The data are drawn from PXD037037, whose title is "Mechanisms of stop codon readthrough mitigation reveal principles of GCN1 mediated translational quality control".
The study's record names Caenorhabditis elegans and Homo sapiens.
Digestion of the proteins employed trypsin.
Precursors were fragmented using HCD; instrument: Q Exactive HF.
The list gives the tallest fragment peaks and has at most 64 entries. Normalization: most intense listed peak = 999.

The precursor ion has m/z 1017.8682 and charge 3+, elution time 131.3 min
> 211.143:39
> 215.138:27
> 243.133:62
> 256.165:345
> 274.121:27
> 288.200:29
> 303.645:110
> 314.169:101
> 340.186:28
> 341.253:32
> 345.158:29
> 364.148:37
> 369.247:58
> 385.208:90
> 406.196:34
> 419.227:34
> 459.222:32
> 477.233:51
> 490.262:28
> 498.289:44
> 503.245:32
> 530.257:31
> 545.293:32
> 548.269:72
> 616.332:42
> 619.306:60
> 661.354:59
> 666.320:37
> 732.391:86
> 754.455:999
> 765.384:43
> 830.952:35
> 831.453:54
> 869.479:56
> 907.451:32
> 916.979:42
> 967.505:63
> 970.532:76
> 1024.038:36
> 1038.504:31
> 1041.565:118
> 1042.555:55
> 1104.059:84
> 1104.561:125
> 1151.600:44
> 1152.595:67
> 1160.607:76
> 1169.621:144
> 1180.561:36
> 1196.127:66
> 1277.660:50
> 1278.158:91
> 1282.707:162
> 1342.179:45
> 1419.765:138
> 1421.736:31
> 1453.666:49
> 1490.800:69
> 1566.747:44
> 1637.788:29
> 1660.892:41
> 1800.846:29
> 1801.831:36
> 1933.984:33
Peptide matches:
* ALALEYALC[+57.0215]LTGDGLAHLQATDPQQLLR: secure, 99%
PTMs: carbamidomethylation on C9 | Chemical formula: C134H219N37O42S | Calculated monoisotopic mass: 3050.5859 Da | Precursor mass error: -1.0 ppm | Intensity explained: 78% | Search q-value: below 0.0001 | Neutral mass: 3050.583 Da
Peak annotations: y2 288.200; y6 754.455; y7 869.479; y8 970.532; y9 1041.565; y10 1169.621; y11 1282.707; y12 1419.765; y13 1490.800; y15 1660.892; y15 2+ 830.952; y17 2+ 916.979; y18 1933.984; y18 2+ 967.505; y19 2+ 1024.038; y20 2+ 1104.059; y21 2+ 1160.607; y22 2+ 1196.127; y23 2+ 1277.660; y24 2+ 1342.179; b3 256.165; b4 369.247; b5 498.289; b6 661.354; b7 732.391; y10-H2O 1151.600; y10-NH3 1152.595; a4 341.253; internal LT 215.138; internal LE 243.133; internal LC[+57.0215] 274.121; internal ALE 314.169; internal ALC[+57.0215] 345.158; internal EYA 364.148; internal LEY 406.196; internal ALEY 477.233; y15 2+ iso1 831.453; y20 2+ iso1 1104.561; y23 2+ iso1 1278.158